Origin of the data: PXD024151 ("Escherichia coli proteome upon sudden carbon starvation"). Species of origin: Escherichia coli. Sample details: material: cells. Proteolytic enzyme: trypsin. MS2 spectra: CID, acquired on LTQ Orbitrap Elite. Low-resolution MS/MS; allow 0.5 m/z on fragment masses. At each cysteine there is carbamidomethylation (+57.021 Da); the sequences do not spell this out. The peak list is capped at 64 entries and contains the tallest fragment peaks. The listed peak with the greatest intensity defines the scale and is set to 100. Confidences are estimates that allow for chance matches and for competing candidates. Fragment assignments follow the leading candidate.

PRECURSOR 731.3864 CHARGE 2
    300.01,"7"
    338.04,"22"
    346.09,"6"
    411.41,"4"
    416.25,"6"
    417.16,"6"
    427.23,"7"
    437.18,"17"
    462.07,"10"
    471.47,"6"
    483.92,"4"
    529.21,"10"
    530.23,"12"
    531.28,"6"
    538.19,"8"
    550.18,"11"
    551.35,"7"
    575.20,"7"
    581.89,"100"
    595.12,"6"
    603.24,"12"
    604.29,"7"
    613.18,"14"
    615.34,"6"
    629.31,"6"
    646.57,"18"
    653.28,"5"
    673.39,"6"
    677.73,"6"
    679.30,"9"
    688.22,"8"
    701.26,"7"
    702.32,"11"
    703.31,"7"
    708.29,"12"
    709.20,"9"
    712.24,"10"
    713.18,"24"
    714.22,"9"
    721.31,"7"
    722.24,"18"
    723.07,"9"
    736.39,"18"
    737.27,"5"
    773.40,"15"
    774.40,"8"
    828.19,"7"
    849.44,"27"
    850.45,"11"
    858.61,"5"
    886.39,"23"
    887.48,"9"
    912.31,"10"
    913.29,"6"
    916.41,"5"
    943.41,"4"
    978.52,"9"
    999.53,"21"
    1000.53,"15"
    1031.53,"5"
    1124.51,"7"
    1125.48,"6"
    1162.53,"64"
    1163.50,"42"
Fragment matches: 300.01 -> b3, 338.04 -> y2, 437.18 -> y3, 550.18 -> y4, 581.89 -> y10^2, 595.12 -> b6-18, 613.18 -> b6, 679.30 -> y5, 708.29 -> b7-18, 722.24 -> parent-18^2, 736.39 -> y6, 737.27 -> y6+i, 849.44 -> y7, 850.45 -> y7+i, 912.31 -> b9, 913.29 -> b9+i, 978.52 -> y8, 1124.51 -> b11, 1125.48 -> b11+i, 1162.53 -> y10, 1163.50 -> y10+i
Putative peptide: GLEPSELGELVYR
How sure: 0.99
Modifications: none
Molecular formula: C65H104N16O22
Monoisotopic mass: 1460.7511 Da
Precursor mass error: +4.9 ppm
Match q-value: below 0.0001
Measured neutral mass: 1460.758 Da